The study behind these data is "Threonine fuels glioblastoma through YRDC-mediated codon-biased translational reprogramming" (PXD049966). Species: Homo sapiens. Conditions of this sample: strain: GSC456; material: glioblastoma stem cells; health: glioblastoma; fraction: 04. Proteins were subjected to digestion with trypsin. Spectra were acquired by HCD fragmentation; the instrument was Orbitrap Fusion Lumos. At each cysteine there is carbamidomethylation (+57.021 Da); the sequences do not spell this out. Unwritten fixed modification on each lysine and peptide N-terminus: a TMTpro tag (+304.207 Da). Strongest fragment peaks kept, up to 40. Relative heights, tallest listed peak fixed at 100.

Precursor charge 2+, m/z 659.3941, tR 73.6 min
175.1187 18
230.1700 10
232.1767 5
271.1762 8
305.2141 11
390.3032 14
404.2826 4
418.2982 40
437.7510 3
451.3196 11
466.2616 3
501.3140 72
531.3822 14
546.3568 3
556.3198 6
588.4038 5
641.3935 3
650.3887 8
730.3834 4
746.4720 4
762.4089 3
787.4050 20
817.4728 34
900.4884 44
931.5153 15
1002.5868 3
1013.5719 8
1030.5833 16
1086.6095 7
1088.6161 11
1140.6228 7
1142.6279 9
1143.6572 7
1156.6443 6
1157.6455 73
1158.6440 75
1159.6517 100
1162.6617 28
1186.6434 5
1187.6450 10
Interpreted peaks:
501.3140 → y5
900.4884 → y10
418.2982 → b1
817.4728 → b6
787.4050 → y9
175.1187 → y1
1030.5833 → b9
931.5153 → b8
390.3032 → a1
531.3822 → b2
305.2141 → intact tag
650.3887 → p-H2O 2+
271.1762 → y2-NH3
1143.6572 → b10
588.4038 → b3
730.3834 → y8
1002.5868 → a9
ID: IIGGGDGGVLR
Match confidence: 0.99
Elemental formula: C51[13C]7H101N15[15N]2O17
Calculated mass: 1316.7737 Da
Intensity explained: 46%
Source protein: Spermidine synthase (SRM, P19623)
Residues the ladder does not order: G4-D6